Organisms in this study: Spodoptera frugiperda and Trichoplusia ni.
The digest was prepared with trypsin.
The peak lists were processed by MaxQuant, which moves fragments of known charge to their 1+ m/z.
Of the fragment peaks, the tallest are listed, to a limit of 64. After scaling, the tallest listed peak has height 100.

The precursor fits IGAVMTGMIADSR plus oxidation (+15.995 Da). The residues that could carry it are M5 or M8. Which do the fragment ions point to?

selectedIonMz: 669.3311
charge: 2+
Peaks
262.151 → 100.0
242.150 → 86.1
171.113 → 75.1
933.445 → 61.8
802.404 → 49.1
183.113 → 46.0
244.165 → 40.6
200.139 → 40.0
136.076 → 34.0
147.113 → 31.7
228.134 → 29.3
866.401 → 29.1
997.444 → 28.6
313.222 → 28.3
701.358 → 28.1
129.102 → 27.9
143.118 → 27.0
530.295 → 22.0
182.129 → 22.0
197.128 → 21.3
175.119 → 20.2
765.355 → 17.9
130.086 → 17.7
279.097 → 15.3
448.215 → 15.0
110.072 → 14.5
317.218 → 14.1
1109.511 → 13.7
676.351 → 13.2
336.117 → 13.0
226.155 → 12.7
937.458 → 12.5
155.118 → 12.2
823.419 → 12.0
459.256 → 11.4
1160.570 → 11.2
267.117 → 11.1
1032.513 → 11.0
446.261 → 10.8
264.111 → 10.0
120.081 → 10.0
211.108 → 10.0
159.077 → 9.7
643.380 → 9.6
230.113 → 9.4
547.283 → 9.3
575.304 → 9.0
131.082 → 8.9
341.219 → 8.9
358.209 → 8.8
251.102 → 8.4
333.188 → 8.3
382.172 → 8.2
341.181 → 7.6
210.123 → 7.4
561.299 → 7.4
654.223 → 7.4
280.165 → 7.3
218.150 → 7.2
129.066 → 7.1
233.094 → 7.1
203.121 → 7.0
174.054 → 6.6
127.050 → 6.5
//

The ions y7 at 765.355 and y8 at 866.401 fit M8 and not M5. Localized to M8: IGAVMTGM(+15.99)IADSR.

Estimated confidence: 0.99
Marked peaks:
* 143.118 = a2
* 171.113 = b2
* 175.119 = y1
* 228.134 = int. GAV
* 242.150 = b3
* 262.151 = y2
* 313.222 = a4
* 341.219 = b4
* 448.215 = y4
* 561.299 = y5
* 701.358 = y7-CH4SO
* 765.355 = y7
* 802.404 = y8-CH4SO
* 866.401 = y8
* 933.445 = y9-CH4SO
* 997.444 = y9
* 1032.513 = y10-CH4SO
* 1160.570 = y12-CH4SO